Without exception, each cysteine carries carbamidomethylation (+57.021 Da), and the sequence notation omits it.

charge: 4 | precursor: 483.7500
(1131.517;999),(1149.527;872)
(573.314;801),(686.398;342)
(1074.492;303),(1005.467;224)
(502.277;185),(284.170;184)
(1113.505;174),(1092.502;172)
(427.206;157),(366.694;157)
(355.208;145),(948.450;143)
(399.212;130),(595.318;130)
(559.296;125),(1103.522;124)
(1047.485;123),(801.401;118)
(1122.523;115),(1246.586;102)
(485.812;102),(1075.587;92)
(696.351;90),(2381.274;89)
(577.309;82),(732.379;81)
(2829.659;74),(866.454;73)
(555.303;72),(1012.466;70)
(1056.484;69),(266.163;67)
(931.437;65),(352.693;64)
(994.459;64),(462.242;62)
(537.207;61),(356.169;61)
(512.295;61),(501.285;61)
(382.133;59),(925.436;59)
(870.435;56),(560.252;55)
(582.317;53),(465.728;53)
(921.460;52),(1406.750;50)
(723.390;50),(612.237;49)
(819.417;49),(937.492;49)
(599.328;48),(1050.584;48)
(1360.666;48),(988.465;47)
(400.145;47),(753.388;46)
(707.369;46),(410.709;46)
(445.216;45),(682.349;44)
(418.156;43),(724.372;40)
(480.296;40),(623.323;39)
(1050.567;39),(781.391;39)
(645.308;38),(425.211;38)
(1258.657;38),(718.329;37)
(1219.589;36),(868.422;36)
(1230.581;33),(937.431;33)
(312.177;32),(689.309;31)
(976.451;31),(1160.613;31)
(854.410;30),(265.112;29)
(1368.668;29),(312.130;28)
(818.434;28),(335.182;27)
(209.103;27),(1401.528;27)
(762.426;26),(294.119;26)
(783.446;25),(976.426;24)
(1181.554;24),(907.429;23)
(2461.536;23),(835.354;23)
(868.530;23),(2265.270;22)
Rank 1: HSSILGHSEGSGPIAFAHK, 99%
Molecular formula: C85H130N26O26
Precursor error: +3.1 ppm
Intensity explained: 59%
Bonds covered: 14 of 18
Protein match: Dual specificity protein phosphatase 12 (Dusp12, Q9D0T2)
Stretches of unproven order: H1-S3, L5-G6, H18-K19
What each peak is:
209.103 internal AH
266.163 y2-H2O
284.170 y2
294.119 b3-H2O
312.130 b3
355.208 y3
356.169 internal FAH
366.694 b7²⁺
425.211 b4
427.206 internal AFAH
465.728 b9-H2O²⁺
502.277 y4
573.314 y5
577.309 b6-H2O
595.318 b6
686.398 y6
732.379 b7
783.446 y7
801.401 b8-H2O
819.417 b8
948.450 b9
1005.467 b10
1074.492 b11-H2O
1092.502 b11
1131.517 b12-H2O
1149.527 b12
1246.586 b13

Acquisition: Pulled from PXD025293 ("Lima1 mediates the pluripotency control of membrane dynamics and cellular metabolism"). organism=Mus musculus. Recorded for this sample: treatment: proximity-dependent biotinylation of Lima1 interactors; extract: anti-biotin antibody enrichment of biotinylated peptides. Digestion protease: trypsin. Recorded on timsTOF Pro. Processing: isotope clusters collapsed and converted to charge 1; other peaks left as measured.